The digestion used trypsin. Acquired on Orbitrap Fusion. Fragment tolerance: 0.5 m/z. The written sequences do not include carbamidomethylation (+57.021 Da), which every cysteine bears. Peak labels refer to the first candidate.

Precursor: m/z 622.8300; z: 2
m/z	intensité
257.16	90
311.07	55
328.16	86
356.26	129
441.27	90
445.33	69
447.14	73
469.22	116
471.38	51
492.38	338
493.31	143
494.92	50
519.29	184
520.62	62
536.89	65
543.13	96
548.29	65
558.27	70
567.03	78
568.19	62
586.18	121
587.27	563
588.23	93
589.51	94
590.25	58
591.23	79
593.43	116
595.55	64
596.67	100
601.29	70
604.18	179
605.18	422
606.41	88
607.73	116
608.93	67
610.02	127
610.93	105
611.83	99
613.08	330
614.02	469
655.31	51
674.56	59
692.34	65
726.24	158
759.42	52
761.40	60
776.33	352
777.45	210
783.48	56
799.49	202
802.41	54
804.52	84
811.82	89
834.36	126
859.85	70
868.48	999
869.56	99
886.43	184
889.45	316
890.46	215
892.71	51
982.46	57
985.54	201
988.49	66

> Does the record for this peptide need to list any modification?
None to report.

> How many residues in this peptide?
Length: 12 residues.

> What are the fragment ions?
y4 at 519.29, y5 at 590.25, y6 at 776.33, y7 at 889.45, y8 at 988.49, y8^2+ at 494.92, y11^2+ at 587.27, b4 at 257.16, b5 at 356.26, b6 at 469.22, b7 at 655.31, b8 at 726.24, b9 at 783.48, y6-17 at 759.42, a5 at 328.16, a6 at 441.27, prec-18^2+ at 614.02, y6 iso1 at 777.45, y7 iso1 at 890.46

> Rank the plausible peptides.
AGGAVIWAGTWR
Probability: 0.99